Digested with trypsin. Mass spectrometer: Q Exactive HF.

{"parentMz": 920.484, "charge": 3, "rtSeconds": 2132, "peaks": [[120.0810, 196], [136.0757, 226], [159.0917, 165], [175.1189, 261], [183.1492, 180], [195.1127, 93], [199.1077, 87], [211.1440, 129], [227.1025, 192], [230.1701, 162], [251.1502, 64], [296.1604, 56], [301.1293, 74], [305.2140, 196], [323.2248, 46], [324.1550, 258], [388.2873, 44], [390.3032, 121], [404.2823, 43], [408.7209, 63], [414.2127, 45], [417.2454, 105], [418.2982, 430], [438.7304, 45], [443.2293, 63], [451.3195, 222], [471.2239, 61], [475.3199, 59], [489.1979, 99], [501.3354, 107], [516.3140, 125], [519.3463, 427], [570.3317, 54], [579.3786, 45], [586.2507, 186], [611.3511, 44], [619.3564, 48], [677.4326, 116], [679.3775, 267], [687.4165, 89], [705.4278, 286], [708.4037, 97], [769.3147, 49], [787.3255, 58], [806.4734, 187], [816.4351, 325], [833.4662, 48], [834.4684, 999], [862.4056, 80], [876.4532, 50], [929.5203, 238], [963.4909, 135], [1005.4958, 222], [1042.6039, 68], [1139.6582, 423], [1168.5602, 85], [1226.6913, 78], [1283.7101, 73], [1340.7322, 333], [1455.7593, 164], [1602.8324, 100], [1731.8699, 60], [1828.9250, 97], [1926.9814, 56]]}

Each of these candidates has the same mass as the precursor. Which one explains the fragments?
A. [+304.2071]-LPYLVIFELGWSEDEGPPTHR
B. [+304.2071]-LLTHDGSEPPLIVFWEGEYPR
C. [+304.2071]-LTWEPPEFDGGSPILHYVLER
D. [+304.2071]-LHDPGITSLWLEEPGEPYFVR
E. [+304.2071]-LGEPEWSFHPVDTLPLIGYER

Result: C, [+304.2071]-LTWEPPEFDGGSPILHYVLER.

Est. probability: 99%
Peak identities:
120.0810 immonium F
136.0757 immonium Y
159.0917 immonium W
175.1189 y1
183.1492 int(PI-CO)
195.1127 int(PP)
199.1077 int(EP-CO)
211.1440 int(PI)
227.1025 int(EP)
251.1502 int(LH)
301.1293 int(HY)
305.2140 whole tag
324.1550 int(EPP)
390.3032 a1
408.7209 y6++
414.2127 int(LHY)
417.2454 y3
418.2982 b1
471.2239 int(PPEF)
489.1979 int(PEFD)
501.3354 b2-H2O
516.3140 y4
519.3463 b2
570.3317 y9++
586.2507 int(PPEFD)
677.4326 a3
679.3775 y5
687.4165 b3-H2O
705.4278 b3
806.4734 a4
816.4351 y6
834.4684 b4
929.5203 y7
963.4909 y17++
1042.6039 y8
1139.6582 y9
1226.6913 y10
1283.7101 y11
1340.7322 y12
1455.7593 y13
1602.8324 y14
1731.8699 y15
1828.9250 y16